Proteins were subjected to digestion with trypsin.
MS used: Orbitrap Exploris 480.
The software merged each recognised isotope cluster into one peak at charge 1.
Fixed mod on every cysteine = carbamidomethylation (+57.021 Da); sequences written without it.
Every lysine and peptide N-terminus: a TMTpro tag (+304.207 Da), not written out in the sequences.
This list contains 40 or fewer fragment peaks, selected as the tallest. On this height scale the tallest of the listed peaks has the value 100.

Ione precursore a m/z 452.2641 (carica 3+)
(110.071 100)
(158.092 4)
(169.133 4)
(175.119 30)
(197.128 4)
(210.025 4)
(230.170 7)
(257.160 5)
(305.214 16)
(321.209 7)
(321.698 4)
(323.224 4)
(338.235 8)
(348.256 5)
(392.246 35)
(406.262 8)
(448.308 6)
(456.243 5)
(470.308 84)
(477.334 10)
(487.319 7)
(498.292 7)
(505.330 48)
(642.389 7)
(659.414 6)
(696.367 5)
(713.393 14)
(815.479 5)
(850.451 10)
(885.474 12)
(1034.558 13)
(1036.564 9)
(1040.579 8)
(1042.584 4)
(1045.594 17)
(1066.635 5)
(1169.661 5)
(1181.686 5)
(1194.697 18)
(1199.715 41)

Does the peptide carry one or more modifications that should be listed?
No reportable modification.

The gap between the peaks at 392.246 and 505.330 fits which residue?
Taking the difference yields 113.084, in agreement with leucine or isoleucine (L/I), residue mass 113.084.

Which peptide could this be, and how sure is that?
SLHQDPVVR
How sure: 0.99
Alternative assignments: nothing close

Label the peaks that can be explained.
110.071 immonium H
158.092 y1-17
169.133 PV-28 internal
175.119 y1
197.128 PV internal
257.160 y2-17
305.214 intact tag
321.698 b3(2+)
392.246 b1
470.308 y4
477.334 a2
487.319 b2-18
505.330 b2
642.389 b3
696.367 y6-17
713.393 y6
850.451 y7
885.474 b5